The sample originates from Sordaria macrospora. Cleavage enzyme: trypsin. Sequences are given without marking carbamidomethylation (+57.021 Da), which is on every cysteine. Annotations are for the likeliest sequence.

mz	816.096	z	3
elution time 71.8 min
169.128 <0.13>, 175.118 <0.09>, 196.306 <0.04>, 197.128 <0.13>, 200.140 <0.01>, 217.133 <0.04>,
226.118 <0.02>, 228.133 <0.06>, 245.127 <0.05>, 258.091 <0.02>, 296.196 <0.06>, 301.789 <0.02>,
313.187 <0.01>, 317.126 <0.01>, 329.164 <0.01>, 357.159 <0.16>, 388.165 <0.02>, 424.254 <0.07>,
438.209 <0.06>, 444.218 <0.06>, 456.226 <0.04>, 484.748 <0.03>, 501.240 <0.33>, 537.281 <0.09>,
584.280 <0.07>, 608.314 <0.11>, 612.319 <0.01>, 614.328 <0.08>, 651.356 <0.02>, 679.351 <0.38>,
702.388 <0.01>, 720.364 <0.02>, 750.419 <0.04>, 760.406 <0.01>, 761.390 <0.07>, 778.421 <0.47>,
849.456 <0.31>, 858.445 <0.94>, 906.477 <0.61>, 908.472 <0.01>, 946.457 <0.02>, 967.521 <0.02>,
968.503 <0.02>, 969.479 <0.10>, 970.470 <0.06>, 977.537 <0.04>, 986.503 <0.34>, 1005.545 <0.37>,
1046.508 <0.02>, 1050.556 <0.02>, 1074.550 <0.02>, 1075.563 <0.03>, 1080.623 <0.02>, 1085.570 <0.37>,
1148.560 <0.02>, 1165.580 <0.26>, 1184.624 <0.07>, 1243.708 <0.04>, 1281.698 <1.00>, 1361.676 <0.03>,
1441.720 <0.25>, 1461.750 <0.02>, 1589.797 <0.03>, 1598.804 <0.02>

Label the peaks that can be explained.
y1 = 175.12, y4 = 444.22, y5 = 501.24, y6 = 614.33, y7 = 761.39, y8 = 858.45, y9 = 986.50, y10 = 1085.57, y12 = 1281.70, y13 = 1441.72, b4 = 438.21, b5 = 537.28, b6 = 608.31, b7 = 679.35, b8 = 778.42, b9 = 849.46, b10 = 906.48, b11 = 1005.55, b12 = 1165.58, b21^2+ = 1050.56, y9-NH3 = 969.48, y9-H2O^2+ = 484.75, b8-H2O = 760.41, b12-NH3 = 1148.56, a7 = 651.36, a8 = 750.42, PV internal = 197.13, VQ-CO internal = 200.14, PF-CO internal = 217.13, QP internal = 226.12, VQ internal = 228.13, PF internal = 245.13, CP internal = 258.09, PVV internal = 296.20, NVV internal = 313.19, GVC internal = 317.13, VCP internal = 357.16, AGVC internal = 388.17, PVVQ internal = 424.25, VCPV internal = 456.23

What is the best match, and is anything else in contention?
HSNVVAAVAGVCPVVQPFIGPGDR, 99%